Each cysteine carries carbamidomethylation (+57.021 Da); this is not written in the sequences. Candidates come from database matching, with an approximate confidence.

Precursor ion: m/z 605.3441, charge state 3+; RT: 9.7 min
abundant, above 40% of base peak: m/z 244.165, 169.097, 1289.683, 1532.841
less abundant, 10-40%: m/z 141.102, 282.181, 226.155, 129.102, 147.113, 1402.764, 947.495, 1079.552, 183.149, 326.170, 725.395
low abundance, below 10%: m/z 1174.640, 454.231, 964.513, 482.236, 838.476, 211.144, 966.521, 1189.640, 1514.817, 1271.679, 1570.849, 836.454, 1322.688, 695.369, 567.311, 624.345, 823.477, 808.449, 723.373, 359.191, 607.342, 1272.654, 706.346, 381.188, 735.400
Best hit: PALPLDQLQITHKDPK
Estimated confidence: secure, 99%
Error: +0.4 ppm
Matched intensity: 70%
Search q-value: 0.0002
Neutral mass: 1813.010 Da
Residues the ladder does not order: P1-A2, P4-D6, L8-Q9, H12-K13
Annotation:
* 129.102 = y1-H2O
* 141.102 = a2
* 147.113 = y1
* 169.097 = b2
* 183.149 = int(LP-CO)
* 211.144 = int(LP)
* 226.155 = y2-H2O
* 244.165 = y2
* 282.181 = b3
* 326.170 = int(PLD)
* 359.191 = y3
* 381.188 = int(HKD)
* 454.231 = int(PLDQ)
* 482.236 = int(THKD)
* 567.311 = int(PLDQL)
* 607.342 = b6
* 624.345 = y5
* 695.369 = int(PLDQLQ)
* 725.395 = y6
* 735.400 = b7
* 838.476 = y7
* 1514.817 = y13-H2O
* 1532.841 = y13
* 1570.849 = b14

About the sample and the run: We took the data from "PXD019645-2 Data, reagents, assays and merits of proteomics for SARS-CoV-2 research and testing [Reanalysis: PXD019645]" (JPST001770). Proteolytic enzyme: trypsin. The experiment used Orbitrap Fusion Lumos as its mass spectrometer.